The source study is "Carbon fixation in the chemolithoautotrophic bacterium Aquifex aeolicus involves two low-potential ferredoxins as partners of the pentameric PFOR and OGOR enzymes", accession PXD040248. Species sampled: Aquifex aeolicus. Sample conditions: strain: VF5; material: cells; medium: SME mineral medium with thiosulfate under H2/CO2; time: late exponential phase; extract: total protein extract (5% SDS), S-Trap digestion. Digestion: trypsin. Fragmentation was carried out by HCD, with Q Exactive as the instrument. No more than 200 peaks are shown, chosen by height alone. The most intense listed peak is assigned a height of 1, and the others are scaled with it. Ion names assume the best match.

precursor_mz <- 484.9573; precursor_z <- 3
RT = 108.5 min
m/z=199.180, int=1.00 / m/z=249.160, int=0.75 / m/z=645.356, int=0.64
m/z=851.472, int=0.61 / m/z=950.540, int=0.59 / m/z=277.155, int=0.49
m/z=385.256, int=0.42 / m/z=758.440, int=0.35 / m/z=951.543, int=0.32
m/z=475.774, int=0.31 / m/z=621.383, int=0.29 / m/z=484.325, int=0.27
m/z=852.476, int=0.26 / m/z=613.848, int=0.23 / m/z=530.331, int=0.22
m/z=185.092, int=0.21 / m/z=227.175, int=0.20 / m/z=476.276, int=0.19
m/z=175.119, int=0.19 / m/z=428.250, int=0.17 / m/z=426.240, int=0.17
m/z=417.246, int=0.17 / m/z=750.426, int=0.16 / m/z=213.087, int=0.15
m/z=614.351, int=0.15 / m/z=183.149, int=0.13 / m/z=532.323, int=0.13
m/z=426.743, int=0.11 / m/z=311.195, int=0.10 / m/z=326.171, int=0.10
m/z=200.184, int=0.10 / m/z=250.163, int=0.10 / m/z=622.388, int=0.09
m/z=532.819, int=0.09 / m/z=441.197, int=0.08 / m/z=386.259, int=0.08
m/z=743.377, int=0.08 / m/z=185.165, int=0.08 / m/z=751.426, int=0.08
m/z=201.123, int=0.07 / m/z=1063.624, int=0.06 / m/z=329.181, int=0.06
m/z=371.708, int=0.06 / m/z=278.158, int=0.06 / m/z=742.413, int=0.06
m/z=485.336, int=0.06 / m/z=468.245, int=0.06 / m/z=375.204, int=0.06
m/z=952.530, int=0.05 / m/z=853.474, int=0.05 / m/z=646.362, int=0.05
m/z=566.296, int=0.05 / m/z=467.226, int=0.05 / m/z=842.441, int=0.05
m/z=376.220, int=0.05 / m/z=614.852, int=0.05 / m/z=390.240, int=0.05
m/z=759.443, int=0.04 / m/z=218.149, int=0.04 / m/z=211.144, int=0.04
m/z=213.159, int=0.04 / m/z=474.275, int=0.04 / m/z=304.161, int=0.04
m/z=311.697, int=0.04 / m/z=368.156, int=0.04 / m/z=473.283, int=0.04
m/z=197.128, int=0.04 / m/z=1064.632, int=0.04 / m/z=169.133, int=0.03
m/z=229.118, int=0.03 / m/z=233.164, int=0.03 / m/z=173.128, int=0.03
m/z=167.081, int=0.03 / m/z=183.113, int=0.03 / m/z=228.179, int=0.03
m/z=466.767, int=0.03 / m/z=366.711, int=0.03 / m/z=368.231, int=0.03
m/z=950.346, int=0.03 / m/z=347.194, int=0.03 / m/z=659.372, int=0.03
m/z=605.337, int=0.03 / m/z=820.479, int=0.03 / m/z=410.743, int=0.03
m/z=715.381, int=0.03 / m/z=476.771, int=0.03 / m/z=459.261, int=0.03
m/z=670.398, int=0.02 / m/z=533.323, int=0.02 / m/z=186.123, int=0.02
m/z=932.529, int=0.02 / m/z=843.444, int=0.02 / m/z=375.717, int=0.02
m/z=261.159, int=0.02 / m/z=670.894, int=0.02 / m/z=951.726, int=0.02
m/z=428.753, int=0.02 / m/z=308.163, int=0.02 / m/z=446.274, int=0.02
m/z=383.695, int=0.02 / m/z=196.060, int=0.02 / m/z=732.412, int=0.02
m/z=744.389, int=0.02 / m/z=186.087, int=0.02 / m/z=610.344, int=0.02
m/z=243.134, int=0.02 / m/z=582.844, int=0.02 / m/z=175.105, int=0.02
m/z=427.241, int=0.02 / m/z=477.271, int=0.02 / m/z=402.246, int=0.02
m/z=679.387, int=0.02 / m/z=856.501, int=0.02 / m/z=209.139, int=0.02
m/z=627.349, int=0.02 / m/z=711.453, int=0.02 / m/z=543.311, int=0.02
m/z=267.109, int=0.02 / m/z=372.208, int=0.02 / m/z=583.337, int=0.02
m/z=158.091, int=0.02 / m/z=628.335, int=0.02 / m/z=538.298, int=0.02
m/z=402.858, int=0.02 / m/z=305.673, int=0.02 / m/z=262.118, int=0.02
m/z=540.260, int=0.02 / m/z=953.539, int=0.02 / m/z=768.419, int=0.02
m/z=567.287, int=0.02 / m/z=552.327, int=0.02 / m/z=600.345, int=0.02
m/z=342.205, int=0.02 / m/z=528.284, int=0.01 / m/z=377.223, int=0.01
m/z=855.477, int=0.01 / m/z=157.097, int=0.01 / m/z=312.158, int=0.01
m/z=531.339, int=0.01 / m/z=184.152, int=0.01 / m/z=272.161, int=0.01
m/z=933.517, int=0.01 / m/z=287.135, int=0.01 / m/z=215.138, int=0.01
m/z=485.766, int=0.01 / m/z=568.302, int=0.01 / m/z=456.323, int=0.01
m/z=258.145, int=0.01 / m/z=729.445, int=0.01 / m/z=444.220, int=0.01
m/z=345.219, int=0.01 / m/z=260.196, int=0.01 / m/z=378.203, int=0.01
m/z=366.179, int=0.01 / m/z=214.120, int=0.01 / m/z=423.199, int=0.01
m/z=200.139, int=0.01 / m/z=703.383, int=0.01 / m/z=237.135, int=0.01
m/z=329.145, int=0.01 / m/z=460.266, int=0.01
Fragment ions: y1+ +R 175.119, y3+ +PI 385.256, y5+ +HV 621.383, y5++ 311.195, y6+ +E 750.426, y6++ 375.717, y7+ +T 851.472, y7++ 426.240, y8+ +V 950.540, y8++ 475.774, y9+ +I 1063.624, y10++ +Y 613.848, b2+ +LI 227.175, b3+ +Y 390.240, b10++ 583.337, y1-NH3+ 158.091, y3-NH3+ 368.231, y6-H2O+ 732.412, y6-H2O++ 366.711, y8-H2O+ 932.529, y8-NH3+ 933.517, y8-H2O++ 466.767, y10-NH3++ 605.337, a2+ 199.180, int(VP-CO) 169.133, int(VT-CO) 173.128, int(VT-H2O) 183.113, int(PI-CO) 183.149, int(IV-CO) 185.165, int(VP) 197.128, int(VT) 201.123, int(HV-CO) 209.139, int(PI) 211.144, int(IV) 213.159, int(HV) 237.135, int(IY-CO) 249.160, int(EH) 267.109, int(IY) 277.155, int(EHV) 366.179, int(TEH) 368.156, int(VTEH) 467.226, int(YIVT) 477.271, int(PI-CO) 13C 184.152, a2+ 13C 200.184, b2+ 13C 228.179, int(IY-CO) 13C 250.163, int(IY) 13C 278.158, y5++ 13C 311.697, y3+ 13C 386.259, y7++ 13C 426.743, y7++ 13C2 427.241, y8++ 13C 476.276, y10++ 13C 614.351, y10++ 13C2 614.852, y5+ 13C 622.388, y6+ 13C 751.426, y7+ 13C 852.476, y7+ 13C2 853.474, y8+ 13C 951.543, y9+ 13C 1064.632
First choice: LIYIVTEHVPIR
ID confidence: 0.99
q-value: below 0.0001
Protein match: Succinyl-CoA ligase alpha subunit (sucD1, O67729)
Residues: 123-134
Measured neutral mass: 1451.850 Da
Order taken from the database: H8-V9